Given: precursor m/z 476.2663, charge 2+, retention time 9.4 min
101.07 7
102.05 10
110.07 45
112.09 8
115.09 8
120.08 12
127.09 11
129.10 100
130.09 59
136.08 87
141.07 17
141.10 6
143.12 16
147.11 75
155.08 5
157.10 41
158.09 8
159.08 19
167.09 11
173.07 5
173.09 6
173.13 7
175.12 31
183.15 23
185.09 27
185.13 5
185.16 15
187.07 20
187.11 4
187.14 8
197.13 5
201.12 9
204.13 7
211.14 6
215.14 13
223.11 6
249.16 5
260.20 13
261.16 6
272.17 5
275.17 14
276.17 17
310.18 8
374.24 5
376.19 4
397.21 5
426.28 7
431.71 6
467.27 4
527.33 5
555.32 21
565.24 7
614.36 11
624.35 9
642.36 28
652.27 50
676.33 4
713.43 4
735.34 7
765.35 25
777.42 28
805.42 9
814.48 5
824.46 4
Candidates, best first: {"(cam)-RLVESYK": "very low"}
Precursor neutral mass: 950.518 Da
Annotated peaks:
102.05,imm. E
112.09,imm. R-NH3
129.10,y1-H2O
130.09,y1-NH3
136.08,imm. Y
147.11,y1
310.18,y2
397.21,y3
426.28,b3
527.33,a4
555.32,b4
614.36,a5
624.35,b5-H2O
642.36,b5
777.42,a6
805.42,b6

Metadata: Proteins were cut into peptides with trypsin. For these measurements the instrument was Q Exactive HF and fragmentation was done by HCD.